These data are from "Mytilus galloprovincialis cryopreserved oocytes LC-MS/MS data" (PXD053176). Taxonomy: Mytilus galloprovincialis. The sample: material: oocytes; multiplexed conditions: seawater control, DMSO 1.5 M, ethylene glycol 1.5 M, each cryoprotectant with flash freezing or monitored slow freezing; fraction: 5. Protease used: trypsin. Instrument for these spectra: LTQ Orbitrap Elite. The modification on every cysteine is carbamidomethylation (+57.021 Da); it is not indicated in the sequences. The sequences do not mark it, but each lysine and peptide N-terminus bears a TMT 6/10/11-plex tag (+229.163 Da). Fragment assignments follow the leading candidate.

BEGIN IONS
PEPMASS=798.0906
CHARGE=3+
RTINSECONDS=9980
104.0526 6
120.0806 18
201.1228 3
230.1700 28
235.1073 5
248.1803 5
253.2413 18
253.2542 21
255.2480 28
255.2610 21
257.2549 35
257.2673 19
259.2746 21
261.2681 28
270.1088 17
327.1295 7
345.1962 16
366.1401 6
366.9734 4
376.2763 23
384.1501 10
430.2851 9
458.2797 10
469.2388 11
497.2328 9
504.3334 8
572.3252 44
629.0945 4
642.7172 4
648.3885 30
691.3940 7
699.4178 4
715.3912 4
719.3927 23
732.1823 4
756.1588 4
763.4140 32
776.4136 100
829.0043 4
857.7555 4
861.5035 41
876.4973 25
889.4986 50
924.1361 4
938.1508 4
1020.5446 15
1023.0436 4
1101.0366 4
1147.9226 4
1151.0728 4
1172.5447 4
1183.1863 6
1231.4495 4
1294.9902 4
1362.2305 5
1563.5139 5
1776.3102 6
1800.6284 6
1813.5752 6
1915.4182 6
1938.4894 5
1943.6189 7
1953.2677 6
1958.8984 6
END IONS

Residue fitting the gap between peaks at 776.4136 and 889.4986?
With a residue mass of 113.0841, leucine or isoleucine (L/I) matches the gap of 113.0850.

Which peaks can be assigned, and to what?
| m/z | ion |
|---|---|
| 376.2763 | y1 |
| 504.3334 | y2 |
| 648.3885 | y4 |
| 763.4140 | y5 |
| 876.4973 | y6 |
| 345.1962 | b1 |
| 458.2797 | b2 |
| 572.3252 | b3 |
| 719.3927 | b4 |
| 776.4136 | b5 |
| 889.4986 | b6 |
| 1020.5446 | b7 |
| 430.2851 | a2 |
| 691.3940 | a4 |
| 861.5035 | a6 |
| 270.1088 | int. PGD |
| 327.1295 | int. PGDG |
| 384.1501 | int. PGDGG |
| 497.2328 | int. PGDGGI |
| 104.0526 | immonium M |
| 120.0806 | immonium F |
| 230.1700 | tag ion |

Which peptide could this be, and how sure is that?
DINFGIMPGDGGILDGSQK
Probability: 99%

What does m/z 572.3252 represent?
Ion b3 is the peak at m/z 572.3252: the first 3 residues (DIN), charge 1+.